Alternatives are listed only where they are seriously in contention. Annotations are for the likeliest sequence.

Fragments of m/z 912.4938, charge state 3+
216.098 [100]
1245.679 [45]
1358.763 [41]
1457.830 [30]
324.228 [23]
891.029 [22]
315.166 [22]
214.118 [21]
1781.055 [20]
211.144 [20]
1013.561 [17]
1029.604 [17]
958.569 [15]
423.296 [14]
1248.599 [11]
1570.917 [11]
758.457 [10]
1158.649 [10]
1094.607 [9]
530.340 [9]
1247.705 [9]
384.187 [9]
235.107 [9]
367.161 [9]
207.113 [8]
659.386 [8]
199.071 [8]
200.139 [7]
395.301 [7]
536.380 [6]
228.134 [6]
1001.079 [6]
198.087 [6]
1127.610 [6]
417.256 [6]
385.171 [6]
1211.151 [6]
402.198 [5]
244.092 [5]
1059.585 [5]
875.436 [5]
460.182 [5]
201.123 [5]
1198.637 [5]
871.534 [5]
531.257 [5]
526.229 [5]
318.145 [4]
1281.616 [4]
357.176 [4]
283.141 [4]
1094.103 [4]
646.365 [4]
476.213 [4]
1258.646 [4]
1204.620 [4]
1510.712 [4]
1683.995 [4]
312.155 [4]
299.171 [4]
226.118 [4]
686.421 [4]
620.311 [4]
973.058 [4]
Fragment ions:
417.26: y3
530.34: y4
659.39: y5
758.46: y6
871.53: y7
958.57: y8
1029.60: y9
1158.65: y10
1245.68: y11
1358.76: y12
1457.83: y13
1570.92: y14
1684.00: y15
1781.06: y16
891.03: y16++
1001.08: y18++
1094.10: y20++
1211.15: y22++
216.10: b2
315.17: b3
402.20: b4
198.09: b2-H2O
199.07: b2-NH3
384.19: b4-H2O
385.17: b4-NH3
531.26: b5-H2O
200.14: int. LN-CO
201.12: int. IS
207.11: int. SF-CO
211.14: int. PL
214.12: int. NV
228.13: int. LN
235.11: int. SF
244.09: int. ADG
318.15: int. GYP
324.23: int. PLL
357.18: int. ELN
423.30: int. PLLV
536.38: int. PLLVI
1094.61: y20++ 13C
Best hit: TNVSFADGYPLLVISEASLVELNKR
Estimated probability: 0.99
Chemical formula: C123H199N31O39 | Matched intensity: 81% | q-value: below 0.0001 | Species: Aliivibrio salmonicida | Observed mass: 2734.460 Da | Stretches of unproven order: T1-N2, A6-D7, G8-Y9, N23-R25

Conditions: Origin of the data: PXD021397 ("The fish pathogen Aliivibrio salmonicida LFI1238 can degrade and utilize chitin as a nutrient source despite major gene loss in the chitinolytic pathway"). Organism of origin: Aliivibrio salmonicida LFI1238. Recorded for this sample: strain: LFI1238; medium: minimal medium with 1% beta-chitin as sole carbon source; time: mid-exponential phase. Digestion enzyme: trypsin. The fragmentation method was HCD, and the measurements were made on Q Exactive.